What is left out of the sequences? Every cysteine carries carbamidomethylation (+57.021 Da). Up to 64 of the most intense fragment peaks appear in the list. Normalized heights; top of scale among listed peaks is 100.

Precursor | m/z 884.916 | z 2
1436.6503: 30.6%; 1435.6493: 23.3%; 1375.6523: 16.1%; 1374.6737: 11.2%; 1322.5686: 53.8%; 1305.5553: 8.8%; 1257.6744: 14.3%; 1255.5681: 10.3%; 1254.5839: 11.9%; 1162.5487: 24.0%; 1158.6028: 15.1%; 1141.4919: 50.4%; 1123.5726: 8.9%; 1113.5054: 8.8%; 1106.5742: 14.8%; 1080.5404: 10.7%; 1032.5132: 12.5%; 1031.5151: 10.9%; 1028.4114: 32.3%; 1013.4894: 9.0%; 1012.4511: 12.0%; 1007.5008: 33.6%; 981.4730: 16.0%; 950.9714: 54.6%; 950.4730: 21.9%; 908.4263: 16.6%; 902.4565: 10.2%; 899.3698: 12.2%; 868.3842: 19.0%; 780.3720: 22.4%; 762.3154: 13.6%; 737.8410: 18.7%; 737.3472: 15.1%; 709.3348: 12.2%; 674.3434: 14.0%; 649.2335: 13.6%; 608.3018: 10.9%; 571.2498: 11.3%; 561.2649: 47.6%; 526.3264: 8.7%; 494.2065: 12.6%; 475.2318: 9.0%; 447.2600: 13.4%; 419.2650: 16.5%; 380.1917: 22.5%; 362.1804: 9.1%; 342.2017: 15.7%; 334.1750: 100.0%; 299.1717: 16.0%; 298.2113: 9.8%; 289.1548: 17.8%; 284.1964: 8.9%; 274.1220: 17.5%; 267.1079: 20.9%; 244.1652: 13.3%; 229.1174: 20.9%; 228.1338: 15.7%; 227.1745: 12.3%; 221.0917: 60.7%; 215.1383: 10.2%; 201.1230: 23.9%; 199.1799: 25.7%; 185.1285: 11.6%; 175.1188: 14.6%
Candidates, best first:
1. YGIICMEDLIHEIY [very strong, 99%]
Molecular formula: C80H121N17O24S2
Share of listed intensity explained: 41%
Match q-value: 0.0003
Specificity: one end was not made by the enzyme
Order taken from the database: Y1-G2, D8-L9, H11-E12, I13-Y14
Identified fragments: 221.0917 [b2], 284.1964 [GII internal], 334.1750 [b3], 342.2017 [DLI internal], 362.1804 [IHE-H2O internal], 380.1917 [IHE internal], 419.2650 [a4], 447.2600 [b4], 561.2649 [y4], 674.3434 [y5], 709.3348 [y11-H2O(2+)], 737.8410 [b12(2+)], 902.4565 [y7], 1013.4894 [y8-H2O], 1031.5151 [y8], 1032.5132 [y8 13C], 1162.5487 [y9], 1322.5686 [y10], 1435.6493 [y11], 1436.6503 [y11 13C]

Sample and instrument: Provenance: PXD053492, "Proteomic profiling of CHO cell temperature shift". The origin of the sample is Cricetulus griseus. Conditions of this sample: strain: CHO-K1 (monoclonal antibody producing); material: cells; medium: SFM-II; treatment: temperature shift to 31 °C. The peptides result from digestion with trypsin. The fragmentation method was HCD, and the measurements were made on Orbitrap Eclipse.